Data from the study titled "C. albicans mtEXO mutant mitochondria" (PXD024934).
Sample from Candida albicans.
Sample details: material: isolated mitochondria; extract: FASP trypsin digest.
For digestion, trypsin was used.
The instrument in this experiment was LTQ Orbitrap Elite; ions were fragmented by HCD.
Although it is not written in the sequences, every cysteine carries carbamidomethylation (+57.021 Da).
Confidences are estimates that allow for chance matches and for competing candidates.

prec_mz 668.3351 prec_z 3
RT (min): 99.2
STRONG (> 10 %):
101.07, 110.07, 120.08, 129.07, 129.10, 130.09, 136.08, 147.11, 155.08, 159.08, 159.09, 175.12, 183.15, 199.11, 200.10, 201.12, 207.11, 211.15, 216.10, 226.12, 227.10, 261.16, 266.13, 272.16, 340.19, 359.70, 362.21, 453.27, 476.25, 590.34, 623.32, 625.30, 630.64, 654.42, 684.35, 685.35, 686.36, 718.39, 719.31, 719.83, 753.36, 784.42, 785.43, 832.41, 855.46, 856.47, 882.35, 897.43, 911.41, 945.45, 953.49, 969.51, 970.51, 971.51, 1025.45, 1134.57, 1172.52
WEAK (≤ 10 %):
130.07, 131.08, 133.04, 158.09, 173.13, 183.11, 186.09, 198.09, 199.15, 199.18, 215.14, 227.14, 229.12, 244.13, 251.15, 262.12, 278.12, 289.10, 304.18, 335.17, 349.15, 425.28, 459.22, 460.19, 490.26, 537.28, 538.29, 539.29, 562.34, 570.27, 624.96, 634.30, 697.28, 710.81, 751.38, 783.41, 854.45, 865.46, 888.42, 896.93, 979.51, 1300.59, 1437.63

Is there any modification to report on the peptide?
No, none to report.

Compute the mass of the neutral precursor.
It comes to 2001.983 Da, via (m/z − 1.00728) × 3.

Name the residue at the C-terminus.
Residue: lysine (K).

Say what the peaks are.
147.11 is y1, 261.16 is y2, 131.08 is y2++, 362.21 is y3, 476.25 is y4, 623.32 is y5, 751.38 is y6, 911.41 is y7, 1025.45 is y8, 1172.52 is y9, 1300.59 is y10, 1437.63 is y11, 719.31 is y11++, 832.41 is y13++, 896.93 is y14++, 945.45 is y15++, 630.64 is y15+++, 211.15 is b2, 340.19 is b3, 453.27 is b4, 129.10 is y1-H2O, 130.09 is y1-NH3, 244.13 is y2-NH3, 459.22 is y4-NH3, 710.81 is y11-NH3++, 888.42 is y14-NH3++, 538.29 is b9-NH3++, 183.15 is a2, 590.34 is PELIH internal, 718.39 is PELIHQ internal, 101.07 is immonium Q, 110.07 is immonium H, 120.08 is immonium F, 133.04 is immonium C(cam), 897.43 is y14++ isotope

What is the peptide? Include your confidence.
LPELIHQFNCQFNTNK - 99%